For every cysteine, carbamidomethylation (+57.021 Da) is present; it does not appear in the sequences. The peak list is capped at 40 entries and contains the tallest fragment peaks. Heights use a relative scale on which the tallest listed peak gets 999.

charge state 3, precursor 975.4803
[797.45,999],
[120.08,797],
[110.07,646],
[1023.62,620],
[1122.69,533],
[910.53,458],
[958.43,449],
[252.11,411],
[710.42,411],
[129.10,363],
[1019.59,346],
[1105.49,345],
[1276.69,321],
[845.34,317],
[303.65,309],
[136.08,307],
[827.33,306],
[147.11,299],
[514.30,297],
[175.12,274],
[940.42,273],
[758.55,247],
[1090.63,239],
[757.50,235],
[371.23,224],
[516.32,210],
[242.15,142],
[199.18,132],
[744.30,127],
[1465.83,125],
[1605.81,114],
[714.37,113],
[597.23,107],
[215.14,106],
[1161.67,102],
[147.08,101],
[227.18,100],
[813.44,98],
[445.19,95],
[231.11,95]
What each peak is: imm. H 110.07 | imm. F 120.08 | y_1-H2O 129.10 | y_1 147.11 | int. TL 215.14 | int. IQ 242.15 | b_2 252.11 | y_3-NH3 371.23 | int. TLDD 445.19 | y_4 516.32 | b_5 597.23 | b_6 744.30 | y_6 757.50 | b_7-H2O 827.33 | b_7 845.34 | b_8-H2O 940.42 | b_8 958.43 | y_8 1019.59 | y_9 1090.63 | b_9 1105.49 | y_10 1161.67 | y_11 1276.69 | y_14 1605.81
Possible peptides:
#1 HNTEDFTLFTLDDVDAAFDKIQQLK [99%]
Modifications: none
Monoisotopic mass: 2923.4240 Da
Error: -1.7 ppm
Bonds covered: 14 of 24
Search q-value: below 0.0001
Source protein: Cleavage and polyadenylation specificity factor subunit 2 (CPSF2, Q9P2I0)
Measured neutral mass: 2923.419 Da
Stretches of unproven order: H1-N2, T3-D5, T10-L11, D12-V14, F18-D19, K20-I21, Q22-L24
Probably co-isolated: LLGSLDEVVLLSPVPELR (2+, m/z 975.07): y_1 175.12 | b_2 227.18 | y_4 514.30 | y_6 710.42 | y_7 797.45 | y_8 910.53 | y_9 1023.62 | y_10 1122.69 | y_13 1465.83

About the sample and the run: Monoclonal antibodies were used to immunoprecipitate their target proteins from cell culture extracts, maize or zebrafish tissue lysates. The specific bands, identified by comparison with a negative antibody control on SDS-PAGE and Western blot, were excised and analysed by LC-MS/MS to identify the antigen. Recorded for this sample: material: SDS-PAGE gel band of immunoprecipitate; treatment: immunoprecipitation with monoclonal antibody; extract: antibody pull-down, in-gel digest. Proteins were subjected to digestion with trypsin. Fragmentation | HCD.